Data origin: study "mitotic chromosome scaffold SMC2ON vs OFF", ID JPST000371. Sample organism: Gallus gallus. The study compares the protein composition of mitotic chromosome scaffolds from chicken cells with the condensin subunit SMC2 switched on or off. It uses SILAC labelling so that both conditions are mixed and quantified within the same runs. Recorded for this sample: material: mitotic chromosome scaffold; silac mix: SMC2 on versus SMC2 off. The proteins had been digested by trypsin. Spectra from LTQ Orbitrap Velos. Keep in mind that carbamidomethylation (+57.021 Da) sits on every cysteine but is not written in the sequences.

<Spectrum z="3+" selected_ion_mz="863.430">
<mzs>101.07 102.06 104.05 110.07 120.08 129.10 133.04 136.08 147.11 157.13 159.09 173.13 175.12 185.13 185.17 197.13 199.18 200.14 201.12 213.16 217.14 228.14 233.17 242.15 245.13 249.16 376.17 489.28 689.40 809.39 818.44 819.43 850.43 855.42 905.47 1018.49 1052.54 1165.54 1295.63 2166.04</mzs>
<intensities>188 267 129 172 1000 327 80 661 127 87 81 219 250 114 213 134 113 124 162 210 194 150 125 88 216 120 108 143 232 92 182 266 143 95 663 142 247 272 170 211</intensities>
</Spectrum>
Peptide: MLM[+15.9949]FVNISPLEENFSESLNSLR via the M+2 peak
Est. probability: 80%
Alternatives: MLMFVNISP[+15.9949]LEENFSESLNSLR via the M+2 peak, probability 5%
Too few site-determining ions to place the modification firmly.
Neutral mass: 2587.268 Da (M+2 peak)
Assignments, taking the likeliest candidate:
- y1, 175.12
- y4, 489.28
- y6, 689.40
- y7, 818.44
- y8, 905.47
- y9, 1052.54
- y11, 1295.63
- b2, 245.13
- y14-NH3^2, 809.39
- a2, 217.14
- internal IS-CO, 173.13
- internal NI-CO, 200.14
- internal IS, 201.12
- internal NI, 228.14
- imm(E), 102.06
- imm(M), 104.05
- imm(F), 120.08